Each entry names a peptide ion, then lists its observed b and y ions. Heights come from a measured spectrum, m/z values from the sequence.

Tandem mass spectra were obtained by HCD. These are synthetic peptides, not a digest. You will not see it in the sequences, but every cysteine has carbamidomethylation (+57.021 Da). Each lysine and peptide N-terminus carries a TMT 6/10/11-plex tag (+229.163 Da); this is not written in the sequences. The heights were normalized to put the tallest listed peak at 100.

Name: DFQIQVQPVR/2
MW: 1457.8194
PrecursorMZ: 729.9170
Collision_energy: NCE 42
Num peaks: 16
175.119 46 y1
274.187 2 y2
345.197 56 b1
371.240 22 y3
492.266 30 b2
499.299 6 y4
598.367 9 y5
620.324 100 b3
726.426 11 y6
733.408 43 b4
839.510 11 y7
861.467 50 b5
960.535 12 b6
967.568 8 y8
1088.594 5 b7
1114.637 34 y9

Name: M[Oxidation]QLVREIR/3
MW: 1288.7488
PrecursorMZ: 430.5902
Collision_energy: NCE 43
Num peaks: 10
175.119 78 y1
288.203 100 y2
336.711 7 y5(2+)
377.206 9 b1
393.253 7 y6(2+)
417.246 24 y3
437.263 1 b5(2+)
457.283 21 y7(2+)
505.264 7 b2
573.347 1 y4

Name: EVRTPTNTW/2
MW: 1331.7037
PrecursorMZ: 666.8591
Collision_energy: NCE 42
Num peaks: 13
205.097 58 y1
306.145 33 y2
358.219 21 b4(2+)
359.213 92 b1
457.269 15 b6(2+)
458.281 65 b2
514.290 35 b7(2+)
564.814 17 b8(2+)
614.382 19 b3
618.288 27 y5
875.437 10 y7
974.505 100 y8
1027.573 19 b7

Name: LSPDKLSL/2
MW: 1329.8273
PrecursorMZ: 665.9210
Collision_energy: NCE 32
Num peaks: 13
219.134 1 y2
343.254 100 b1
430.286 83 b2
451.281 3 y6(2+)
494.797 3 y7(2+)
500.316 31 b5(2+)
556.858 69 b6(2+)
600.374 67 b7(2+)
642.366 91 b4
689.476 89 y4
804.503 2 y5
901.556 48 y6
988.588 55 y7

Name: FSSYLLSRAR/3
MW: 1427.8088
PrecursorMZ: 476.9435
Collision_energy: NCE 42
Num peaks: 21
175.119 81 y1
201.632 2 y3(2+)
245.148 6 y4(2+)
246.156 23 y2
301.690 8 y5(2+)
358.232 9 y6(2+)
377.239 28 b1
402.257 4 y3
439.764 8 y7(2+)
464.271 36 b2
483.280 8 y8(2+)
489.289 14 y4
526.796 18 y9(2+)
551.303 100 b3
592.337 5 b8(2+)
602.373 14 y5
627.856 7 b9(2+)
714.366 46 b4
827.450 11 b5
878.521 3 y7
1052.585 3 y9

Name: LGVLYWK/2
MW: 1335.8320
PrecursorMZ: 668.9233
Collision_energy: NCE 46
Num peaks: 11
343.254 39 b1
376.276 46 y1
400.276 100 b2
499.344 86 b3
562.355 37 y2
612.428 47 b4
725.418 19 y3
775.492 11 b5
838.502 9 y4
961.571 1 b6
994.592 4 y6

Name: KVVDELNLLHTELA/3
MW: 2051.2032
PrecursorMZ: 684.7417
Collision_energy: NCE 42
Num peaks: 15
203.139 2 y2
294.218 4 b1(2+)
343.752 3 b2(2+)
393.286 4 b3(2+)
450.800 27 b4(2+)
515.321 34 b5(2+)
571.863 30 b6(2+)
587.428 2 b1
628.884 100 b7(2+)
685.426 22 b8(2+)
741.968 3 b9(2+)
900.592 3 b4
1029.635 2 b5
1142.719 2 b6
1256.761 3 b7